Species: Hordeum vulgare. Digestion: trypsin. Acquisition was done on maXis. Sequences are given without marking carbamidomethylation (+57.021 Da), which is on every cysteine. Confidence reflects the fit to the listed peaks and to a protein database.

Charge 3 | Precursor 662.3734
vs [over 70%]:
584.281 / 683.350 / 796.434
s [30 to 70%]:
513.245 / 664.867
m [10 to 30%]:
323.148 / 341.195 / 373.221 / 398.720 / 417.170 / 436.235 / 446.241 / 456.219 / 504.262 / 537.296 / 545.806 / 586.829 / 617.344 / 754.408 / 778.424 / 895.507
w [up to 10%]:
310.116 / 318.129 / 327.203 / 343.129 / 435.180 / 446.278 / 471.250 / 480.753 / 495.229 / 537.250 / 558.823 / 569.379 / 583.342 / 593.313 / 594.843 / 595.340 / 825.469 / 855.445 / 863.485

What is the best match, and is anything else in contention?
NAHLKDLANLVIVAGDHGK [0.99]

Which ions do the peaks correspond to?
int. GDH (310.116) | b3 (323.148) | int. NLV (327.203) | y3 (341.195) | y8^2 (398.720) | b4 (436.235) | y4 (456.219) | b9-17^2 (480.753) | y5-18 (495.229) | y5 (513.245) | b10-17^2 (537.296) | b10^2 (545.806) | y6 (584.281) | b11-17^2 (586.829) | b11^2 (595.340) | y7 (683.350) | y8-18 (778.424) | y8 (796.434) | b8 (863.485) | y9 (895.507)

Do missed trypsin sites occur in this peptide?
1, on the C-terminal side of K5.

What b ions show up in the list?
b3, b4, b8, b10 and b11.